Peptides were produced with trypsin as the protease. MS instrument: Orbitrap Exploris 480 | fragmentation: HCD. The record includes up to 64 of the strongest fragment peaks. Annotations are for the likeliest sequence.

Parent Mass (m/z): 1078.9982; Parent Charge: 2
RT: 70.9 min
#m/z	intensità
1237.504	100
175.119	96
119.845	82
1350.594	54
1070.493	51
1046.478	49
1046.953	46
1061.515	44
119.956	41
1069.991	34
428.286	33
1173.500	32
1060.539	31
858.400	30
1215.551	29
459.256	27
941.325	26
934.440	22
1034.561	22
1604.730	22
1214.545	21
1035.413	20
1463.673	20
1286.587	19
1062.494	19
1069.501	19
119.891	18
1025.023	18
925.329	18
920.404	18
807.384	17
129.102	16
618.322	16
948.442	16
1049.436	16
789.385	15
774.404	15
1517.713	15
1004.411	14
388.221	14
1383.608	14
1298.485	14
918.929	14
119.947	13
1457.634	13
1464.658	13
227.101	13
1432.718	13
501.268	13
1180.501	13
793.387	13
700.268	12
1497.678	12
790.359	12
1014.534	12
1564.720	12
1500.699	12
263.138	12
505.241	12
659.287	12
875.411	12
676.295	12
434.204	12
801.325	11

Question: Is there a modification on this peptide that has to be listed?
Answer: Yes: oxidation on M14.

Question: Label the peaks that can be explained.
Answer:
m/z 175.119: y1
m/z 263.138: b2
m/z 676.295: b6-H2O
m/z 789.385: b7-H2O
m/z 790.359: b7-NH3
m/z 807.384: b7
m/z 920.404: y7
m/z 1049.436: y8
m/z 1069.991: precursor-H2O²⁺
m/z 1070.493: precursor-NH3²⁺
m/z 1173.500: y10-CH4SO
m/z 1180.501: y9
m/z 1237.504: y10
m/z 1286.587: y11-CH4SO
m/z 1350.594: y11
m/z 1463.673: y12
m/z 1564.720: y13

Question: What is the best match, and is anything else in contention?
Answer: VYNDTTLLGMENQM(ox)NQNR
Probability: 0.90